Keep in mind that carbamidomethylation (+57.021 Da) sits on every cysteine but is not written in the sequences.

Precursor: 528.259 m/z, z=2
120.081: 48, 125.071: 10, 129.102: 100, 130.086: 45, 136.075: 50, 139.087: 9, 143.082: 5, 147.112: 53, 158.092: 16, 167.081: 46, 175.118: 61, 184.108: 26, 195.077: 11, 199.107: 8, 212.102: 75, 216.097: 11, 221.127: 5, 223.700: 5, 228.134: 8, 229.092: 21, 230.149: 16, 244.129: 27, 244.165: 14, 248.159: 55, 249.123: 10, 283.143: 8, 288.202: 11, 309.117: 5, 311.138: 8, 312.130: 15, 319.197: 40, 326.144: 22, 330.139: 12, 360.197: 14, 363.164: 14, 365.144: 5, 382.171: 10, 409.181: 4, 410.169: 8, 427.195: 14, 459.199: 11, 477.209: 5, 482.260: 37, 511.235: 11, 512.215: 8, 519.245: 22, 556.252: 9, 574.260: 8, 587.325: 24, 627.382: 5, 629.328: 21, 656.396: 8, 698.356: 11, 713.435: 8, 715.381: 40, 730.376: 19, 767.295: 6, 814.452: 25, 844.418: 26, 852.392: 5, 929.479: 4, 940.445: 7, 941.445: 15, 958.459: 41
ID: PNNTFYATK (prob. 99%)
Molecular formula: C48H70N12O15
Calculated monoisotopic mass: 1054.5084 Da
From protein: Stress-70 protein, mitochondrial (Hspa9, P38647)
Protein positions: 113-121
Measured neutral mass: 1054.503 Da
Peptide ends: one end was not made by the enzyme
Order not shown by the fragments: none
Interpreted peaks:
120.081 → immonium F
129.102 → y1-H2O
130.086 → y1-NH3
136.075 → immonium Y
147.112 → y1
184.108 → a2
195.077 → b2-NH3
212.102 → b2
216.097 → internal NT
221.127 → internal TF-CO
229.092 → internal NN
230.149 → y2-H2O
248.159 → y2
249.123 → internal TF
283.143 → internal FY-CO
309.117 → b3-NH3
311.138 → internal FY
312.130 → internal NNT-H2O
319.197 → y3
326.144 → b3
330.139 → internal NNT
363.164 → internal NTF
409.181 → b4-H2O
410.169 → b4-NH3
427.195 → b4
477.209 → internal NNTF
482.260 → y4
556.252 → b5-H2O
574.260 → b5
629.328 → y5
730.376 → y6
844.418 → y7
940.445 → y8-H2O
958.459 → y8

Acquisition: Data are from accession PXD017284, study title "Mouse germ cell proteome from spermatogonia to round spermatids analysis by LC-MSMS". Material from Mus musculus was analysed. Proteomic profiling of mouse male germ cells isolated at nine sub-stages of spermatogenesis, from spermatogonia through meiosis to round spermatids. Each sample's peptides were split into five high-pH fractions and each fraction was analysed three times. Sample conditions: material: male germ cells; fraction: fraction 3. The protease here was trypsin. Fragment spectra were generated by HCD and measured on Q Exactive HF.